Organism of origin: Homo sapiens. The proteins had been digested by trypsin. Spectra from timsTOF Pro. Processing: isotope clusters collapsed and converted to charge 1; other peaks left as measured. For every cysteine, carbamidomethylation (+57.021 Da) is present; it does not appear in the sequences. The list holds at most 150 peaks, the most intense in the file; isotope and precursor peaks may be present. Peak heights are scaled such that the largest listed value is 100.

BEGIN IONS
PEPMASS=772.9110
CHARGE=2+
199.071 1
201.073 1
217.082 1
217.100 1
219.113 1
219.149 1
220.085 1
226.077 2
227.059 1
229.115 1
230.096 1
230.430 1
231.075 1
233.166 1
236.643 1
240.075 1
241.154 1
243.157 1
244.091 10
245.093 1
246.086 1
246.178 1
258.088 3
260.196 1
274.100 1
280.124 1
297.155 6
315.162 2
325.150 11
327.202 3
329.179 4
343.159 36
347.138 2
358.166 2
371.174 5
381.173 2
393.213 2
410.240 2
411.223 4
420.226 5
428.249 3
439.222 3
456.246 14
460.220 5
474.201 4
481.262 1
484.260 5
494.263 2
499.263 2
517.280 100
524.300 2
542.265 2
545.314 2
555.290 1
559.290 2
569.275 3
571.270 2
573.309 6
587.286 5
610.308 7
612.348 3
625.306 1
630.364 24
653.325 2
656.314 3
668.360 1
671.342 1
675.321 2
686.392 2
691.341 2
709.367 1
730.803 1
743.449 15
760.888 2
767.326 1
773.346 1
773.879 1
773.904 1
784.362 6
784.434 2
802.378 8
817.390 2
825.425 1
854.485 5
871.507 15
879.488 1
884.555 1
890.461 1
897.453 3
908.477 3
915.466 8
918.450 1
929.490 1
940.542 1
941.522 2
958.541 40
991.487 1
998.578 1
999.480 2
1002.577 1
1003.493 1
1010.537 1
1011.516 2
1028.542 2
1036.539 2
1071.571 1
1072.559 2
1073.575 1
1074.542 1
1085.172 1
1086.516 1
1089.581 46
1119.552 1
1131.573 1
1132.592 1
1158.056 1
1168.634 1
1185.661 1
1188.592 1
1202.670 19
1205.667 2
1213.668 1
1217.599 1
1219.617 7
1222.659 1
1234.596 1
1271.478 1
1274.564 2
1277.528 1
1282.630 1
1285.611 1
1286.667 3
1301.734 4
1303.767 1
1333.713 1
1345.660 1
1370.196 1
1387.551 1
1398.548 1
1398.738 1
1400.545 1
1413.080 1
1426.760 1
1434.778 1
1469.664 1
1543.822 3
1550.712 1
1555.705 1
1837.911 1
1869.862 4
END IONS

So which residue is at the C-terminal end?
The residue is lysine (K).

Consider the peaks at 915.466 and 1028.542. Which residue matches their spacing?
Taking the difference yields 113.076, in agreement with leucine or isoleucine (L/I), residue mass 113.084.

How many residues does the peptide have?
13 residues in total.

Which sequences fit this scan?
  ENVIMSQILPCIK, probability 99%

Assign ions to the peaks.
b2+	244.091
b2+ iso1	245.093
y2+	260.196
a3+	315.162
b3-H2O+	325.150
NVI internal	327.202
b3+	343.159
MSQ internal	347.138
LPC internal	371.174
y3+	420.226
a4+	428.249
b4-NH3+	439.222
b4+	456.246
IMSQ internal	460.220
ILPC internal	484.260
y4+	517.280
a5+	559.290
b5-H2O+	569.275
b5+	587.286
y5+	630.364
b6-H2O+	656.314
y6+	743.449
b7-H2O+	784.362
b7+	802.378
y7-NH3+	854.485
y7+	871.507
b8-H2O+	897.453
b8+	915.466
y8-NH3+	941.522
y8+	958.541
b9-H2O+	1010.537
b9-NH3+	1011.516
b9+	1028.542
y9-H2O+	1071.571
y9-NH3+	1072.559
y9+	1089.581
y10+	1202.670
y11+	1301.734

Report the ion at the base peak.
The ion observed at m/z 517.280 is y4+. It represents the last 4 residues (PCIK), charge 1+.